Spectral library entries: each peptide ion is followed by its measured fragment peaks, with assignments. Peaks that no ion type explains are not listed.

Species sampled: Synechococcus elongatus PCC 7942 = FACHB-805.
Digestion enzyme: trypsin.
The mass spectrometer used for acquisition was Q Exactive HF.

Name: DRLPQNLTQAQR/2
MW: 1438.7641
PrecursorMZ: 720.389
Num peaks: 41
112.087 13 Imm-R-NH3
158.092 15 y_1-NH3
175.119 82 y_1
200.103 10 internal QA
226.119 28 internal PQ
230.113 10 internal TQ
255.109 95 b_2-NH3
272.135 62 b_2
286.151 15 y_2-NH3
303.177 8 y_2
340.161 26 internal PQN
357.225 13 a_3
368.193 17 b_3-NH3
374.214 15 y_3
385.217 16 b_3
453.246 11 internal LPQN
460.751 9 b_8-H2O++
502.273 10 y_4
519.771 10 y_9-NH3++
528.284 29 y_9++
603.319 20 y_5
610.330 12 b_5
654.365 17 y_11-NH3++
662.876 99 y_11++
711.382 12 precursor-H2O++
711.876 31 precursor-NH3++
716.404 13 y_6
724.374 20 b_6
809.463 12 a_7
830.448 27 y_7
837.457 11 b_7
938.504 10 b_8
958.507 14 y_8
1038.534 9 y_9-NH3
1055.559 100 y_9
1066.565 14 b_9
1109.607 12 a_10
1137.600 9 b_10
1168.644 32 y_10
1237.663 12 a_11
1265.659 10 b_11
Reliability: confident